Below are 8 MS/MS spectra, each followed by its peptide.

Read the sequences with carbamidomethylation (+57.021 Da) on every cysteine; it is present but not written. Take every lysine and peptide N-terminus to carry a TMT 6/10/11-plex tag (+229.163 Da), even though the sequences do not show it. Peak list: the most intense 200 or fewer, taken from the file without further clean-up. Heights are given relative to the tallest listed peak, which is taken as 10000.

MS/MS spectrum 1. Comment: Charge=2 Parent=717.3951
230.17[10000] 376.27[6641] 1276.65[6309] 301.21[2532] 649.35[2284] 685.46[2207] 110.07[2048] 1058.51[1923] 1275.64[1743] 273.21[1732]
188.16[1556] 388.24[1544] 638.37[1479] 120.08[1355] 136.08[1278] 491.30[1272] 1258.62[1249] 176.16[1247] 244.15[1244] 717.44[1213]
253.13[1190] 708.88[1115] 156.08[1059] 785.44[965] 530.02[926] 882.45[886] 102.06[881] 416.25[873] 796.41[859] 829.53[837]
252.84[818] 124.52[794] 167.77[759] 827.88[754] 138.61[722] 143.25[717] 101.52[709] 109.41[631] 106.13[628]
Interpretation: ASFNFFDK - 99%
Molecular formula: C63[13C]8H102N12[15N]2O17; Theoretical neutral mass: 1432.7756 Da; Bonds covered: 6 of 7; Measured neutral mass: 1432.776 Da
Assigned peaks: 230.17 (intact tag), 376.27 (y1+), 301.21 (b1+), 649.35 (b4+), 1058.51 (b7+), 273.21 (a1+), 388.24 (b2+), 638.37 (y3+), 120.08 (imm F), 491.30 (y2+), 708.88 (precursor-NH3++), 785.44 (y4+), 882.45 (y5-NH3+), 796.41 (b5+)

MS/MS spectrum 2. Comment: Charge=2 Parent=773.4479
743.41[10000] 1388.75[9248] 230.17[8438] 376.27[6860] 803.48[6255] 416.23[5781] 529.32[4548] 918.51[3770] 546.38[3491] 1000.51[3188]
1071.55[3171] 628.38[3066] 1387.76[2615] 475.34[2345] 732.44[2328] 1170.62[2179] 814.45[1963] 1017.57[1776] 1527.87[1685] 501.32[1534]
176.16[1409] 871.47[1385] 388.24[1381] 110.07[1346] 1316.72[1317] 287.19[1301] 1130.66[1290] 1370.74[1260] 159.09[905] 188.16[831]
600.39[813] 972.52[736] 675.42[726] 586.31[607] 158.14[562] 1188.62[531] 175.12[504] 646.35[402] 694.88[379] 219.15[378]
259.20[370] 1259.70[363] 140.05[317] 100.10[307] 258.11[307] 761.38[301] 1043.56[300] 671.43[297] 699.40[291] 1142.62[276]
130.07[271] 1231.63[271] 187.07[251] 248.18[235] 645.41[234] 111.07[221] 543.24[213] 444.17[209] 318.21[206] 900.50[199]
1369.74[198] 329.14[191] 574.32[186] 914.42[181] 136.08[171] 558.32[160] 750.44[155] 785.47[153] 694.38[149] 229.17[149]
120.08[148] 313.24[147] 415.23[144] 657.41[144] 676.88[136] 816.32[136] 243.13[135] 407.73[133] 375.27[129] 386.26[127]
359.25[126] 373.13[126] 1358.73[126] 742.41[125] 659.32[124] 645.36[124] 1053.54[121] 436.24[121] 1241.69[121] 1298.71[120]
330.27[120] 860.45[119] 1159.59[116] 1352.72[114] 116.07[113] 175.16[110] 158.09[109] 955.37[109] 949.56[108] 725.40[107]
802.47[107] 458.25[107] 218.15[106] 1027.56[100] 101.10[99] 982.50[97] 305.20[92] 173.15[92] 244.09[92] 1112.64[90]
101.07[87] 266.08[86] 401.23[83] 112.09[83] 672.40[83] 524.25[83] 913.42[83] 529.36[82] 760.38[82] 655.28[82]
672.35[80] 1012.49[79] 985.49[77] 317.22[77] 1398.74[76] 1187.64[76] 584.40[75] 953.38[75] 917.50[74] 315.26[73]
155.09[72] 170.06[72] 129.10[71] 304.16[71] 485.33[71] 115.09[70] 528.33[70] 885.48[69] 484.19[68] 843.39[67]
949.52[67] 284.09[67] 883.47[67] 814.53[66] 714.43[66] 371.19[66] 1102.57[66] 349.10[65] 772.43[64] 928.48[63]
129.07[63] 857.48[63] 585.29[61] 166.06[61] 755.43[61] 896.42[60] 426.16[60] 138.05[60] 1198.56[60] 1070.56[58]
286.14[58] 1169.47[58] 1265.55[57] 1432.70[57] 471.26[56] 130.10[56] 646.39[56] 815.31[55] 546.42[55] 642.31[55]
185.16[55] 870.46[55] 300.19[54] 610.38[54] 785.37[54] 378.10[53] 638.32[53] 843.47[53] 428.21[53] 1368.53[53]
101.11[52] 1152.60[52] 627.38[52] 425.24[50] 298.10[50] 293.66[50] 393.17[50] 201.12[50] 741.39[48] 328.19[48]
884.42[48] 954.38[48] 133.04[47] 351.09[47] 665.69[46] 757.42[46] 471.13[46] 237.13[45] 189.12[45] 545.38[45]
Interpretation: GELVDAGEAVK - 99%
Molecular formula: C62[13C]8H118N14[15N]2O22; Theoretical neutral mass: 1544.8816 Da; Bonds covered: 10 of 10; Species: Nematostella vectensis; Measured neutral mass: 1544.881 Da
Assigned peaks: 743.41 (b5+), 230.17 (intact tag), 376.27 (y1+), 803.48 (y6+), 416.23 (b2+), 529.32 (b3+), 918.51 (y7+), 546.38 (y3+), 1000.51 (b8+), 1071.55 (b9+), 628.38 (b4+), 475.34 (y2+), 732.44 (y5+), 1170.62 (b10+), 814.45 (b6+), 1017.57 (y8+), 501.32 (a3+), 871.47 (b7+), 388.24 (a2+), 287.19 (b1+), 1130.66 (y9+), 600.39 (a4+), 972.52 (a8+), 675.42 (y4+), 259.20 (a1+), 1259.70 (y10+), 258.11 (internal AGE), 1043.56 (a9+), 1142.62 (a10+), 187.07 (internal DA), 900.50 (y7-H2O+), 329.14 (internal AGEA), 785.47 (y6-H2O+), 657.41 (y4-H2O+), 243.13 (internal EL), 359.25 (y1-NH3+), 373.13 (internal DAGE), 1053.54 (b9-H2O+), 1241.69 (y10-H2O+), 725.40 (b5-H2O+), 982.50 (b8-H2O+), 244.09 (internal DAG), 1112.64 (y9-H2O+), 101.07 (internal AG-CO), 714.43 (y5-H2O+), 129.07 (internal AG), 286.14 (internal VDA), 610.38 (b4-H2O+), 1152.60 (b10-H2O+), 328.19 (internal LVD)

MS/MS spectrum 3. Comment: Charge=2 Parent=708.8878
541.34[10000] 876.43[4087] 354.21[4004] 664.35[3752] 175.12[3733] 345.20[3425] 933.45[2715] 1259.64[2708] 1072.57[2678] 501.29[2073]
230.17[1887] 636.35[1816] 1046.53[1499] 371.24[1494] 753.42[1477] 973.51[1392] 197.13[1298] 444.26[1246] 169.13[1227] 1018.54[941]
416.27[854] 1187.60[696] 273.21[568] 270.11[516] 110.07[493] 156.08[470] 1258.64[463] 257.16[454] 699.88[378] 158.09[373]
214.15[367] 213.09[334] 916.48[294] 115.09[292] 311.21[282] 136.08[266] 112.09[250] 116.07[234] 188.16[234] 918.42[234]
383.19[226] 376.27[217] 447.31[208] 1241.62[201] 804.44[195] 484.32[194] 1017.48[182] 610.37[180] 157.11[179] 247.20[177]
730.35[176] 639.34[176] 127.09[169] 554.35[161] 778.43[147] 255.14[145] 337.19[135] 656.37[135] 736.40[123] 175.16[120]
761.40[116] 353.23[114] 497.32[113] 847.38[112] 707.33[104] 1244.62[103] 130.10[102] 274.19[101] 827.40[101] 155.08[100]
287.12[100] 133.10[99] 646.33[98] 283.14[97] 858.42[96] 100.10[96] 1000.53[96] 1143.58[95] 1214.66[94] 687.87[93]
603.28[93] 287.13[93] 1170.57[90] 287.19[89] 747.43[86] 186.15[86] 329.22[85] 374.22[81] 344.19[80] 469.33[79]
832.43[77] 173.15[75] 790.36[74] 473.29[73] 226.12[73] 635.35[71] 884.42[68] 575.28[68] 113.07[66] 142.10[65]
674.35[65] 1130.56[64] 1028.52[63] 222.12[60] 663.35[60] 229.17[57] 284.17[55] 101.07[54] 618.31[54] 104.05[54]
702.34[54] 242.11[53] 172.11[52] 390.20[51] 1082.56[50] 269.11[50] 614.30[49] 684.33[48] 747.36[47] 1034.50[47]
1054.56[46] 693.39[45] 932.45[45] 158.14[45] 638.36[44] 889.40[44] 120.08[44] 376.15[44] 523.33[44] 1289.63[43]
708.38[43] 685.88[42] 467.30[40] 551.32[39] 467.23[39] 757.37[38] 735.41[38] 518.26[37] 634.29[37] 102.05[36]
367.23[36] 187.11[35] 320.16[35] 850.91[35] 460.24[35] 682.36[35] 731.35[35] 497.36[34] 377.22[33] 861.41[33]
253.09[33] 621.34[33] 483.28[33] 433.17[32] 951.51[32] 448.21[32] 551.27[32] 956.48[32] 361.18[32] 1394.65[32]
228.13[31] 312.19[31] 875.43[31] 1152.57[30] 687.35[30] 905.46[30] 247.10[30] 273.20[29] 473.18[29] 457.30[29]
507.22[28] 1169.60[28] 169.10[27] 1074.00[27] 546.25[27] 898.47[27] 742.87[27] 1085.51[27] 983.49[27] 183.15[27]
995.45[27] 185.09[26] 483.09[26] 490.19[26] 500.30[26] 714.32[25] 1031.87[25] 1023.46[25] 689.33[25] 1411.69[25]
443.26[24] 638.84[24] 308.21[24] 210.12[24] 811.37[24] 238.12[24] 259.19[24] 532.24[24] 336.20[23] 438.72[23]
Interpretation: DVGYPDGIPVR - 99%
Molecular formula: C61[13C]4H102N15[15N]O19; Theoretical neutral mass: 1415.7612 Da; Bonds covered: 10 of 10; Species: Nematostella vectensis; Measured neutral mass: 1415.761 Da
Assigned peaks: 541.34 (y5+), 876.43 (b6+), 354.21 (y3-NH3+), 664.35 (b4+), 175.12 (y1+), 345.20 (b1+), 933.45 (b7+), 1072.57 (y10+), 501.29 (b3+), 230.17 (intact tag), 636.35 (a4+), 1046.53 (b8+), 371.24 (y3+), 753.42 (y7+), 973.51 (y9+), 197.13 (internal PV), 444.26 (b2+), 169.13 (internal PV-CO), 1018.54 (a8+), 416.27 (a2+), 270.11 (internal PDG), 257.16 (y2-NH3+), 699.88 (precursor-H2O++), 158.09 (y1-NH3+), 213.09 (internal PD), 916.48 (y8+), 136.08 (imm Y), 112.09 (imm R-NH3), 383.19 (internal PDGI), 484.32 (y4+), 157.11 (y1-H2O+), 639.34 (y6-NH3+), 656.37 (y6+), 736.40 (y7-NH3+), 761.40 (b5+), 353.23 (y3-H2O+), 274.19 (y2+), 646.33 (b4-H2O+), 858.42 (b6-H2O+), 1143.58 (b9+), 473.29 (a3+), 1028.52 (b8-H2O+), 1054.56 (y10-H2O+), 638.36 (y6-H2O+), 376.15 (internal YPD), 467.30 (y4-NH3+), 735.41 (y7-H2O+), 367.23 (internal GIPV), 320.16 (internal VGY), 377.22 (y7++), 483.28 (b3-H2O+), 433.17 (internal GYPD), 956.48 (y9-NH3+), 905.46 (a7+), 898.47 (y8-H2O+), 185.09 (internal PD-CO)

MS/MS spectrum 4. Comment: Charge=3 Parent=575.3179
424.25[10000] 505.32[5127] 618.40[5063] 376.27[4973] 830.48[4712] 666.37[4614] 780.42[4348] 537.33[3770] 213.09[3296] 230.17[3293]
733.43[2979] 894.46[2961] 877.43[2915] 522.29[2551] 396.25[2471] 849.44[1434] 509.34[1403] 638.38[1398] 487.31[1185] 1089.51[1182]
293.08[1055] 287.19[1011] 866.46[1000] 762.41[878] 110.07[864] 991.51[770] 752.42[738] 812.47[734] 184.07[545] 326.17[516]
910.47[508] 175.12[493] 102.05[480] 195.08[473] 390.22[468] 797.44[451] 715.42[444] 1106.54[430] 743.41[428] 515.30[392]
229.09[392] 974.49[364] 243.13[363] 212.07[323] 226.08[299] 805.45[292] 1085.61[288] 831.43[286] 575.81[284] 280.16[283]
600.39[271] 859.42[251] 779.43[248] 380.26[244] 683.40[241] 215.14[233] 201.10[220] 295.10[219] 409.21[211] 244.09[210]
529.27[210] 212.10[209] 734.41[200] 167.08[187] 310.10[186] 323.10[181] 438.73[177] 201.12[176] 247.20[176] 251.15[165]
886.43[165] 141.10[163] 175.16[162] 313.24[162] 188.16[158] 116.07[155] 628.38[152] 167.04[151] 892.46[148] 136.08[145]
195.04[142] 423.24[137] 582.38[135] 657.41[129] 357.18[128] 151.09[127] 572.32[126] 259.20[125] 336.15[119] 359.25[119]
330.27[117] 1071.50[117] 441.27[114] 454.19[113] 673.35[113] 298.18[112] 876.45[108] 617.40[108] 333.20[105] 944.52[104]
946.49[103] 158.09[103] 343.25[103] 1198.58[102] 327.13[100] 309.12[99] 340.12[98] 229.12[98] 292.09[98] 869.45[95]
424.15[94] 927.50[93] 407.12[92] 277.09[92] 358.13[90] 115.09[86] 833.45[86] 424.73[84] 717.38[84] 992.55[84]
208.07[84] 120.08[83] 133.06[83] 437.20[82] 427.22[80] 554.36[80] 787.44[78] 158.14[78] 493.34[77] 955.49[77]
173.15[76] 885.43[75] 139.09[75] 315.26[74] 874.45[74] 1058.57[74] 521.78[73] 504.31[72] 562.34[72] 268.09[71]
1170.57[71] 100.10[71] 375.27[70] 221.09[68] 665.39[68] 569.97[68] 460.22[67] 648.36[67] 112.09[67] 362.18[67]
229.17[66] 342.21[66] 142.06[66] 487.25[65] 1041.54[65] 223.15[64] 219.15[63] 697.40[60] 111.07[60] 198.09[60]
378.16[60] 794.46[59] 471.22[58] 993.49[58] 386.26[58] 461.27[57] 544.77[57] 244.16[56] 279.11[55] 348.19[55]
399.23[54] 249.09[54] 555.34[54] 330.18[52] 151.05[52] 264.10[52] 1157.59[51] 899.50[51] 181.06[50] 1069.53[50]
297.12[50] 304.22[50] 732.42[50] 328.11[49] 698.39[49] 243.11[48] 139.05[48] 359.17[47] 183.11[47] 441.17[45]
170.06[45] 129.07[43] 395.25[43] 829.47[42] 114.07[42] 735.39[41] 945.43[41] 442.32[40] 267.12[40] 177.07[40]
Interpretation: GHLENNPDLEK - 99%
Molecular formula: C69[13C]8H124N18[15N]2O24; Theoretical neutral mass: 1722.9306 Da; Bonds covered: 10 of 10; Species: Nematostella vectensis; Measured neutral mass: 1722.932 Da
Assigned peaks: 424.25 (b2+), 505.32 (y2+), 618.40 (y3+), 376.27 (y1+), 830.48 (y5+), 666.37 (b4+), 780.42 (b5+), 537.33 (b3+), 213.09 (internal PD), 230.17 (intact tag), 733.43 (y4+), 894.46 (b6+), 877.43 (b6-NH3+), 396.25 (a2+), 509.34 (a3+), 638.38 (a4+), 487.31 (y2-H2O+), 1089.51 (b8-NH3+), 287.19 (b1+), 866.46 (a6+), 762.41 (b5-H2O+), 110.07 (imm H), 991.51 (b7+), 752.42 (a5+), 812.47 (y5-H2O+), 326.17 (internal PDL), 102.05 (imm E), 715.42 (y4-H2O+), 1106.54 (b8+), 229.09 (internal NN), 974.49 (b7-NH3+), 243.13 (internal LE), 226.08 (internal EN-H2O), 600.39 (y3-H2O+), 215.14 (internal LE-CO), 201.10 (internal NN-CO), 244.09 (internal EN), 212.10 (internal NP), 438.73 (b6-H2O++), 201.12 (internal DL-CO), 251.15 (internal HL), 357.18 (internal LEN), 259.20 (a1+), 359.25 (y1-NH3+), 876.45 (b6-H2O+), 944.52 (y6+), 327.13 (internal NPD), 340.12 (internal ENN-H2O), 229.12 (internal DL), 927.50 (y6-NH3+), 358.13 (internal ENN), 1058.57 (y7+), 1170.57 (y8-NH3+), 648.36 (b4-H2O+), 487.25 (b7-H2O++), 1041.54 (y7-NH3+), 223.15 (internal HL-CO), 111.07 (imm H iso1), 471.22 (internal LENN), 544.77 (b8-H2O++), 244.16 (y2-H2O++), 441.17 (internal NNPD)

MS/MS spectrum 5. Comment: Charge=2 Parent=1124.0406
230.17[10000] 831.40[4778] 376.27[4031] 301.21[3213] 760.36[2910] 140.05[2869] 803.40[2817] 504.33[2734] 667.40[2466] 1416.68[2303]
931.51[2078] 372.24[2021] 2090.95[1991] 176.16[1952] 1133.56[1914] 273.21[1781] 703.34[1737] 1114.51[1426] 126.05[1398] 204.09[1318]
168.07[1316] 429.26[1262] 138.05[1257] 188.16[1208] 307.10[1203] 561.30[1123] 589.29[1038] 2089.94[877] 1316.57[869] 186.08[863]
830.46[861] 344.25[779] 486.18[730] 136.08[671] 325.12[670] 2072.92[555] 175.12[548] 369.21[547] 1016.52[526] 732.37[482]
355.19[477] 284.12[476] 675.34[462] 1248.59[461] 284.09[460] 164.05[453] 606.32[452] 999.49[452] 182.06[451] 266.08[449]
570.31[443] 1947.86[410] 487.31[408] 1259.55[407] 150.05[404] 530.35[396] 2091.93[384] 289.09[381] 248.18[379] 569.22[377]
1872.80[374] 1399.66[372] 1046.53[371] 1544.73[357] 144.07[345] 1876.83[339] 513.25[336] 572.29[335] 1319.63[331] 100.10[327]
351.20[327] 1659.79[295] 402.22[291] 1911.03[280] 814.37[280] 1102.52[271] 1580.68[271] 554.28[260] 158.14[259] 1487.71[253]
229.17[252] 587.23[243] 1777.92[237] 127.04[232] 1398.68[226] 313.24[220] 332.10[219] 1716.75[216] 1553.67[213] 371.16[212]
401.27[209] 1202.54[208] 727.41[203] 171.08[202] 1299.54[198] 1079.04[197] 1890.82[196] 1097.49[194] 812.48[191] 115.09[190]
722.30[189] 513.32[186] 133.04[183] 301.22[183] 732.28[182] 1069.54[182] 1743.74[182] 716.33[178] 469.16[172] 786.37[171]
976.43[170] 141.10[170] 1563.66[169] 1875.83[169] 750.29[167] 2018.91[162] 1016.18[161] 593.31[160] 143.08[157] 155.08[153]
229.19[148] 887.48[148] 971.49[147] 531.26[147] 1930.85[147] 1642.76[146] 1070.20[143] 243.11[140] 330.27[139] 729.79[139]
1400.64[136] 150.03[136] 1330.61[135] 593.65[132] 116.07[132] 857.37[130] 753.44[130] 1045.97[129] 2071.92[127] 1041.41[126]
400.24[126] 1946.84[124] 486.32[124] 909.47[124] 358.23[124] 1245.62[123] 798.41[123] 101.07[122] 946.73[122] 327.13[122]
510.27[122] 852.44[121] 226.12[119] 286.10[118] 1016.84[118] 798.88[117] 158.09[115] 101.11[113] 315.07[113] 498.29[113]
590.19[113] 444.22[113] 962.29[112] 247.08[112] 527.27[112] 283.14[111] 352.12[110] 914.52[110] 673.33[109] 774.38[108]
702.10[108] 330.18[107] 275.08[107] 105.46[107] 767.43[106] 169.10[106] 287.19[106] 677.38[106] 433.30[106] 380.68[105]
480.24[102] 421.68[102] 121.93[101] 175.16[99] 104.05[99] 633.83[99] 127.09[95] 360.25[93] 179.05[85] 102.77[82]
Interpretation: AAGCNGAPADSDTYYQK - 99%
Molecular formula: C90[13C]8H149N23[15N]2O33S; Theoretical neutral mass: 2246.0679 Da; Bonds covered: 16 of 16; Species: Nematostella vectensis; Measured neutral mass: 2246.067 Da
Assigned peaks: 230.17 (intact tag), 831.40 (b7+), 376.27 (y1+), 301.21 (b1+), 760.36 (b6+), 803.40 (a7+), 504.33 (y2+), 667.40 (y3+), 1416.68 (y10+), 931.51 (y5+), 372.24 (b2+), 1133.56 (y7+), 273.21 (a1+), 703.34 (b5+), 1114.51 (b10+), 429.26 (b3+), 561.30 (a4+), 589.29 (b4+), 1316.57 (b12+), 830.46 (y4+), 344.25 (a2+), 486.18 (internal PADSD), 136.08 (imm Y), 732.37 (a6+), 284.12 (internal PAD), 675.34 (a5+), 1248.59 (y8+), 999.49 (b9+), 487.31 (y2-NH3+), 289.09 (internal AGC), 1399.66 (y10-NH3+), 1046.53 (y6+), 1544.73 (y12+), 1876.83 (y15+ iso1), 1319.63 (y9+), 814.37 (b7-NH3+), 1580.68 (b14+), 1487.71 (y11+), 587.23 (internal PADSDT), 1398.68 (y10-H2O+), 332.10 (internal GCN), 371.16 (internal PADS), 401.27 (a3+), 1299.54 (b12-NH3+), 1097.49 (b10-NH3+), 133.04 (imm C(cam)), 1743.74 (b15+), 141.10 (internal AP-CO), 1563.66 (b14-NH3+), 1875.83 (y15+), 971.49 (a9+), 243.11 (internal NGA), 486.32 (y2-H2O+), 101.07 (imm Q), 226.12 (internal GAP), 247.08 (internal CN-CO), 275.08 (internal CN), 169.10 (internal AP)

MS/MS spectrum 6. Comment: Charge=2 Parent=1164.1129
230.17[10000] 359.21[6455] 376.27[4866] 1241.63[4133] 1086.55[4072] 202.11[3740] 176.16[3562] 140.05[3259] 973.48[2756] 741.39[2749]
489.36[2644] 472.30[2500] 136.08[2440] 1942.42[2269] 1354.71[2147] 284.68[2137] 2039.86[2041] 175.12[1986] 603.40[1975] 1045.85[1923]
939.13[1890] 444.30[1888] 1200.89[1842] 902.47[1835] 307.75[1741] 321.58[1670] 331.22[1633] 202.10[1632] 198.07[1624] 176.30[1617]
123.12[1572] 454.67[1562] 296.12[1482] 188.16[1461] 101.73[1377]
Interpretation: EIGPDTMIPCFSFNLK - 99%
Molecular formula: C100[13C]8H169N21[15N]2O29S2; Theoretical neutral mass: 2326.2107 Da; Bonds covered: 8 of 15; Measured neutral mass: 2326.211 Da
Assigned peaks: 230.17 (intact tag), 359.21 (b1+), 376.27 (y1+), 1241.63 (y8+), 1086.55 (b8+), 973.48 (b7+), 741.39 (b5+), 489.36 (y2+), 472.30 (b2+), 1354.71 (y9+), 603.40 (y3+), 444.30 (a2+), 331.22 (a1+)

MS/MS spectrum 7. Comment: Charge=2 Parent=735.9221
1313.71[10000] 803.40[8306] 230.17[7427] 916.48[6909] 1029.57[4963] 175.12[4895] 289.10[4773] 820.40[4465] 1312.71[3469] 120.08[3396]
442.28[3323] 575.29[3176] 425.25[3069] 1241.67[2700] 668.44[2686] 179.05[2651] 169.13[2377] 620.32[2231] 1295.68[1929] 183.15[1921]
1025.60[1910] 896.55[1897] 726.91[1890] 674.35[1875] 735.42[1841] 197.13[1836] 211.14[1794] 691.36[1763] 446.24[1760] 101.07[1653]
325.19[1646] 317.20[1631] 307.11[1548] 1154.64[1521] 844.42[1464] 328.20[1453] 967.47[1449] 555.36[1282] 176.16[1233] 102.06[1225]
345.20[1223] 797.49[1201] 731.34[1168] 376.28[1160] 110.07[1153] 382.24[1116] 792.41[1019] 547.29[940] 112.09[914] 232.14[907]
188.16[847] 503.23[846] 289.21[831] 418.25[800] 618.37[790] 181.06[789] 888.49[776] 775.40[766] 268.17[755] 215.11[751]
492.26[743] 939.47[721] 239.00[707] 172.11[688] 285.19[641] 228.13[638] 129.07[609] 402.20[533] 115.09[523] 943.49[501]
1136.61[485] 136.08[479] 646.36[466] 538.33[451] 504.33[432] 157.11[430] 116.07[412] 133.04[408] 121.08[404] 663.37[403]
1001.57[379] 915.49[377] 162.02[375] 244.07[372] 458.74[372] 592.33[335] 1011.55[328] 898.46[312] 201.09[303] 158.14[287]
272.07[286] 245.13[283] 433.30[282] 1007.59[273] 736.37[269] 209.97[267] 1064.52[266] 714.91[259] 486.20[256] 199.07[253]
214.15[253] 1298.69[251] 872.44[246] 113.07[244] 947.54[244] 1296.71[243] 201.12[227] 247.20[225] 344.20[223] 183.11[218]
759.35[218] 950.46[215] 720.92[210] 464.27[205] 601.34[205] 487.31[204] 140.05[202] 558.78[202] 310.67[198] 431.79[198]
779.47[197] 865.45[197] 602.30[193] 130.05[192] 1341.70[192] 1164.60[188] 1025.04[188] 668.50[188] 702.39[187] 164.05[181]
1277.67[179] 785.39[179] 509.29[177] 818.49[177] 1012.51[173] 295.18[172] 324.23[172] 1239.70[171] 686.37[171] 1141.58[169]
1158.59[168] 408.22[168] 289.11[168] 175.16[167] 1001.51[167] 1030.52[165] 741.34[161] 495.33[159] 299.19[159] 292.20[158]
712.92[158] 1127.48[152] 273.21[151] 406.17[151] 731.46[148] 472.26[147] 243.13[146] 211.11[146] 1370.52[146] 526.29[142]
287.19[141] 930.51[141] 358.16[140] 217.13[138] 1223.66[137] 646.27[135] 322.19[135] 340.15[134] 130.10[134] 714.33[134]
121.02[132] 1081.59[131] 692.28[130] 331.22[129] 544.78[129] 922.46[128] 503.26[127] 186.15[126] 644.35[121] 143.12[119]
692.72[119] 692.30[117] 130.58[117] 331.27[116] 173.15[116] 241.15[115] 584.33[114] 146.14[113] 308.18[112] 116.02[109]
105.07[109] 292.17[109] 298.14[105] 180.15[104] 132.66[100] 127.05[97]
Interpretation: SEEVEILPLGR - 99%
Molecular formula: C62[13C]4H112N15[15N]O21; Theoretical neutral mass: 1469.8292 Da; Bonds covered: 9 of 10; Species: Nematostella vectensis; Measured neutral mass: 1469.830 Da
Assigned peaks: 803.40 (b5+), 230.17 (intact tag), 916.48 (b6+), 1029.57 (b7+), 175.12 (y1+), 442.28 (y4+), 575.29 (b3+), 425.25 (y4-NH3+), 668.44 (y6+), 1025.60 (y9+), 896.55 (y8+), 726.91 (precursor-H2O++), 674.35 (b4+), 446.24 (b2+), 317.20 (b1+), 1154.64 (y10+), 328.20 (y3-NH3+), 555.36 (y5+), 102.06 (imm E), 797.49 (y7+), 547.29 (a3+), 112.09 (imm R-NH3), 232.14 (y2+), 289.21 (a1+), 418.25 (a2+), 888.49 (a6+), 775.40 (a5+), 268.17 (internal PLG), 215.11 (y2-NH3+), 646.36 (a4+), 538.33 (y5-NH3+), 157.11 (y1-H2O+), 1001.57 (a7+), 1011.55 (b7-H2O+), 898.46 (b6-H2O+), 1007.59 (y9-H2O+), 1296.71 (b10+), 779.47 (y7-H2O+), 785.39 (b5-H2O+), 324.23 (internal ILP), 1239.70 (b9+), 358.16 (internal EEV), 340.15 (internal EEV-H2O)

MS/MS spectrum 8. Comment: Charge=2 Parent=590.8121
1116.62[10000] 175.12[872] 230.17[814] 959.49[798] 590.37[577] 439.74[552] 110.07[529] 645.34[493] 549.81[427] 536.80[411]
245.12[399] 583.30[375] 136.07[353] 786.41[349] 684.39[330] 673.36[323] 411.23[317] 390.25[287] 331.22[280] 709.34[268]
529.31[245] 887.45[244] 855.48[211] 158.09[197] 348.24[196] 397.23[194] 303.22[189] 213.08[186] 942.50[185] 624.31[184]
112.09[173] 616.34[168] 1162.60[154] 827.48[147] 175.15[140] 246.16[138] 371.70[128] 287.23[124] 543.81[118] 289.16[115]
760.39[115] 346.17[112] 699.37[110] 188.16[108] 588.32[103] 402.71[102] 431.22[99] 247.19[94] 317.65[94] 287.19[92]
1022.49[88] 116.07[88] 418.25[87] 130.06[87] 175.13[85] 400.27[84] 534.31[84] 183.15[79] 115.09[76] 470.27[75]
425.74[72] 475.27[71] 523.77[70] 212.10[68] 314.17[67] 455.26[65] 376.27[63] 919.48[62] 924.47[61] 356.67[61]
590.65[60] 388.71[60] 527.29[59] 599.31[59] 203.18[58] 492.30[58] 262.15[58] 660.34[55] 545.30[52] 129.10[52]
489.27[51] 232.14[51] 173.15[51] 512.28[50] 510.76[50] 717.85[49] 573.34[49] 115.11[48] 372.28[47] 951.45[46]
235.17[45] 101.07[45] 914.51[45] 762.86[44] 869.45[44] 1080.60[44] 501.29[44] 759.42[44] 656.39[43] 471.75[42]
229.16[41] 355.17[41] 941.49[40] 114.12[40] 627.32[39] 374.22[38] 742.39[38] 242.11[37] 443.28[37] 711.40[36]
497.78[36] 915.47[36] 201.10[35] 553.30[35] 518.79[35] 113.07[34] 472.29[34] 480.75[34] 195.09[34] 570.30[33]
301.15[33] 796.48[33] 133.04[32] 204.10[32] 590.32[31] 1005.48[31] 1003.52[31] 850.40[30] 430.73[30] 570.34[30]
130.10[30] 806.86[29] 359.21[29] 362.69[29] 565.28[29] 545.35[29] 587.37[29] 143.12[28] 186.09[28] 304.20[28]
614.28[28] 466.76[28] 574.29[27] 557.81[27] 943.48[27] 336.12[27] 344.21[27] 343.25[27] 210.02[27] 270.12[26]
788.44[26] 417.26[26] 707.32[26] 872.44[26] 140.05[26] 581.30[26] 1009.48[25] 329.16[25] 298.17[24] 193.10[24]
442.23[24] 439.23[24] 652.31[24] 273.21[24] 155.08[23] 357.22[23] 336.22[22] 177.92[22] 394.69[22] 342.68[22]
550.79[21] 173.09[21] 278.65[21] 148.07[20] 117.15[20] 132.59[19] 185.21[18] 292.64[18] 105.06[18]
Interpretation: TSM(+15.99)SGPLSR - 90%
Molecular formula: C45[13C]4H86N13[15N]O17S; Theoretical neutral mass: 1179.6121 Da; Bonds covered: 7 of 8; Species: Nematostella vectensis; Measured neutral mass: 1179.610 Da
Assigned peaks: 175.12 (y1+), 230.17 (intact tag), 645.34 (b5-CH4SO+), 245.12 (y2-NH3+), 786.41 (y8-CH4SO+), 390.25 (a2+), 331.22 (b1+), 709.34 (b5+), 529.31 (y5+), 855.48 (b7-CH4SO+), 158.09 (y1-NH3+), 303.22 (a1+), 942.50 (b8-CH4SO+), 112.09 (imm R-NH3), 616.34 (y6+), 699.37 (y7-CH4SO+), 588.32 (b4-CH4SO+), 418.25 (b2+), 455.26 (y4-NH3+), 919.48 (b7+), 599.31 (y6-NH3+), 262.15 (y2+), 512.28 (y5-NH3+), 501.29 (b3-CH4SO+), 742.39 (b6-CH4SO+), 472.29 (y4+), 850.40 (y8+), 565.28 (b3+), 652.31 (b4+), 357.22 (y3-H2O+)

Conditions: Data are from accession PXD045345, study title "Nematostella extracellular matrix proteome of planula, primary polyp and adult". The specimen is from Nematostella vectensis. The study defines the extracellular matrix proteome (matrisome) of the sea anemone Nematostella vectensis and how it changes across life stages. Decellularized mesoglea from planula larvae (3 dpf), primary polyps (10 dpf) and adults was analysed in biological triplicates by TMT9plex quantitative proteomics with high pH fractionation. Peptides were generated by digestion with trypsin. Acquisition was done on Q Exactive.